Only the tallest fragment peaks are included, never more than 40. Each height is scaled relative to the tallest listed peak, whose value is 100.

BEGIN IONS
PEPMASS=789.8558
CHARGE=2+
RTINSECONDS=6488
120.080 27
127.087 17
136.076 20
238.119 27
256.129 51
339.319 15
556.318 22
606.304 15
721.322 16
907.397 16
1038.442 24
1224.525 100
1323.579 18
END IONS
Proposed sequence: GPTVGEMWDC[Carbamidomethyl]ASLR
Probability: 0.90
Other possibilities: none close
Matched intensity: 77% | Protein match: Domain of unknown function DB domain-containing protein (dao-2, Q86LS4) | Observed mass: 1577.697 Da | Order taken from the database: G1-T3, G5-E6, C10-R14
What each peak is: 127.09 -> a2, 238.12 -> b3-H2O, 256.13 -> b3, 606.30 -> y5, 721.32 -> y6, 907.40 -> y7, 1038.44 -> y8, 1224.53 -> y10, 1323.58 -> y11

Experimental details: The sample is from Caenorhabditis elegans. The sample: material: whole animals, neuronal proteins labelled by TurboID; genotype: pan-neuronal pkc-1(A160E) gain of function; pan-neuronal TurboID; time: young adult; extract: streptavidin-enriched proteins, total peptides. Peptides were generated by digestion with trypsin. Recorded with HCD fragmentation (instrument: Q Exactive HF).